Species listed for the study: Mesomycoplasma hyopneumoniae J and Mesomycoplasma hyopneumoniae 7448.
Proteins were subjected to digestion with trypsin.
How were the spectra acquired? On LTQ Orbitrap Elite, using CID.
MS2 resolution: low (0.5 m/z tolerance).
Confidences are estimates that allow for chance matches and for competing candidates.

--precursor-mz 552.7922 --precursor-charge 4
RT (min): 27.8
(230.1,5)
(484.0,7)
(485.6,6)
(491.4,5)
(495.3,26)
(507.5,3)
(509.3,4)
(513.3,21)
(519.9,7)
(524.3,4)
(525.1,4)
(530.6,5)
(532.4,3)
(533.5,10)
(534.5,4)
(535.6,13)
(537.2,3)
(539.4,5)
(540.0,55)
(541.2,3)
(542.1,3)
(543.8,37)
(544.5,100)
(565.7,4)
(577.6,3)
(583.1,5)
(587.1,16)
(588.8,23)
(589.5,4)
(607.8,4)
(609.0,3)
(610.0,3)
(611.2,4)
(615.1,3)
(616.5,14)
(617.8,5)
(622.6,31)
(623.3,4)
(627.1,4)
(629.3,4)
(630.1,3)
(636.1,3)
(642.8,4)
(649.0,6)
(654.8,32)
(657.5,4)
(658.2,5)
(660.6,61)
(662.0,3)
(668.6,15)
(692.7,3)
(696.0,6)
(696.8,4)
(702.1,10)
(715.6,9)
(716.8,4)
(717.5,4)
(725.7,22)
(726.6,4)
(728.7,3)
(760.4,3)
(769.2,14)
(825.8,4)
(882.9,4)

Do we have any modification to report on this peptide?
No reportable modification.

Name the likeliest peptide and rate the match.
1. DNNTNLSNYSDKIIMIKPK (99%)

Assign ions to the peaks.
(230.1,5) [b2]
(484.0,7) [unassigned]
(485.6,6) [unassigned]
(491.4,5) [unassigned]
(495.3,26) [unassigned]
(507.5,3) [unassigned]
(509.3,4) [unassigned]
(513.3,21) [y13 3+]
(519.9,7) [unassigned]
(524.3,4) [unassigned]
(525.1,4) [unassigned]
(530.6,5) [unassigned]
(532.4,3) [unassigned]
(533.5,10) [unassigned]
(534.5,4) [unassigned]
(535.6,13) [unassigned]
(537.2,3) [unassigned]
(539.4,5) [unassigned]
(540.0,55) [unassigned]
(541.2,3) [unassigned]
(542.1,3) [unassigned]
(543.8,37) [y9 2+]
(544.5,100) [unassigned]
(565.7,4) [unassigned]
(577.6,3) [unassigned]
(583.1,5) [unassigned]
(587.1,16) [y10 2+]
(588.8,23) [y15 3+]
(589.5,4) [unassigned]
(607.8,4) [unassigned]
(609.0,3) [unassigned]
(610.0,3) [unassigned]
(611.2,4) [unassigned]
(615.1,3) [unassigned]
(616.5,14) [y5 or y16-H2O 3+]
(617.8,5) [unassigned]
(622.6,31) [y16 3+]
(623.3,4) [unassigned]
(627.1,4) [unassigned]
(629.3,4) [unassigned]
(630.1,3) [unassigned]
(636.1,3) [unassigned]
(642.8,4) [unassigned]
(649.0,6) [unassigned]
(654.8,32) [unassigned]
(657.5,4) [unassigned]
(658.2,5) [unassigned]
(660.6,61) [y17 3+]
(662.0,3) [unassigned]
(668.6,15) [y11 2+]
(692.7,3) [unassigned]
(696.0,6) [unassigned]
(696.8,4) [unassigned]
(702.1,10) [unassigned]
(715.6,9) [unassigned]
(716.8,4) [unassigned]
(717.5,4) [unassigned]
(725.7,22) [y12 2+]
(726.6,4) [unassigned]
(728.7,3) [unassigned]
(760.4,3) [unassigned]
(769.2,14) [y13 2+]
(825.8,4) [unassigned]
(882.9,4) [unassigned]